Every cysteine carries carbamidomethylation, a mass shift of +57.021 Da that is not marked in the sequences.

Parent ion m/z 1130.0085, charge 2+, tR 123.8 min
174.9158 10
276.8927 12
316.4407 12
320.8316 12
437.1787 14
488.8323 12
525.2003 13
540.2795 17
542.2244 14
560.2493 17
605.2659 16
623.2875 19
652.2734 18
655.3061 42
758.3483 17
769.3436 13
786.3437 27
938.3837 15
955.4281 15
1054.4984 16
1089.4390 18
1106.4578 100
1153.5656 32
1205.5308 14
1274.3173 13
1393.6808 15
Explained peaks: y6 652.2734, y12 1106.4578, y13 +V 1205.5308, b5 542.2244, b6 +I 655.3061, b7 +N 769.3436, b8 +W 955.4281, b9 +V 1054.4984, b10 +V 1153.5656, y12-NH3 1089.4390, b5-NH3 525.2003, int PSQNI 540.2795
Best candidate: DPSQNINWVVPEGGGGPAYNGM
Match confidence: 90%
Modified residues: none | Monoisotopic mass: 2258.0062 Da | Precursor error: -1.7 ppm | Explained intensity: 60% | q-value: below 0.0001 | Protein: Electron transfer flavoprotein-ubiquinone oxidoreductase, mitochondrial (ETFDH, Q16134) | Observed mass: 2258.002 Da | Order not shown by the fragments: D1-N5, P11-G16, P17-M22

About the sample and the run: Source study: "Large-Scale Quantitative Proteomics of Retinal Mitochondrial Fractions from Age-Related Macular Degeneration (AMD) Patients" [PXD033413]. Organism(s): Homo sapiens. Sample details: material: retinal pigment epithelium, organelle-enriched fraction; clinical group: early AMD (Minnesota Grading System stage 2). For digestion, trypsin was used. Mass spectrometer used: Orbitrap Fusion Lumos.